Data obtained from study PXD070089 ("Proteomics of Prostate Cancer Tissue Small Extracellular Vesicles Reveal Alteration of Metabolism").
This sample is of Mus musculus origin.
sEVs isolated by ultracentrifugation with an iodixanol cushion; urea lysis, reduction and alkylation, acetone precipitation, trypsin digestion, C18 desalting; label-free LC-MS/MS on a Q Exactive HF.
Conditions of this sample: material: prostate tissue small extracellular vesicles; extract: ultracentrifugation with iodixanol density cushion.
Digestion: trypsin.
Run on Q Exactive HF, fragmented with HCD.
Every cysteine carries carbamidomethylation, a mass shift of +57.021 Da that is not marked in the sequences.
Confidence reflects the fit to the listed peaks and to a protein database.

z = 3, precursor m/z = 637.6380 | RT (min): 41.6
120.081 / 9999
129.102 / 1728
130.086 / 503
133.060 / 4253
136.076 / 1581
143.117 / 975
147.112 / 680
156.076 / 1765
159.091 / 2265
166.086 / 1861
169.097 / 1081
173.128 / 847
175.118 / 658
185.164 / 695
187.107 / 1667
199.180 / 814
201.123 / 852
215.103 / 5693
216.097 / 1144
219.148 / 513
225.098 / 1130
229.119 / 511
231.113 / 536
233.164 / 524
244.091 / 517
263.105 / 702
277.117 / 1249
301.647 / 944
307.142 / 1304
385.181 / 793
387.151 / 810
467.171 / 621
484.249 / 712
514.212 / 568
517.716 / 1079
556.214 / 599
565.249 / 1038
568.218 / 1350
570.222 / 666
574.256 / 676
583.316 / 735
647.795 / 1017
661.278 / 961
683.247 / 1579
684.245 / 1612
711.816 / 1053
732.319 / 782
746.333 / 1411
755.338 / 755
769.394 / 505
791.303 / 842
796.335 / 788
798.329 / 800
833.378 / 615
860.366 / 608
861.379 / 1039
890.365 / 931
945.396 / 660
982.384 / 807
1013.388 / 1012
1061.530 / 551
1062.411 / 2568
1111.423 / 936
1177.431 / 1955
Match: HSLGDNDAHSIFQSVGIN
Est. probability: 90%
Modifications: none | Monoisotopic mass: 1909.8919 Da | Precursor mass error: +0.2 ppm | Share of listed intensity explained: 29% | Bond coverage: 8 of 17 | Protein's organism: Mus musculus | Observed mass: 1909.892 Da | Cleavage: one end was not made by the enzyme
Assigned peaks: 120.08 immonium F, 133.06 y1, 746.33 b14-H2O 2+, 225.10 b2, 517.72 b10 2+, 711.82 b13 2+, 565.25 b11-H2O 2+, 647.80 b12 2+, 755.34 b14 2+, 574.26 b11 2+, 833.38 b16 2+, 229.12 y2-NH3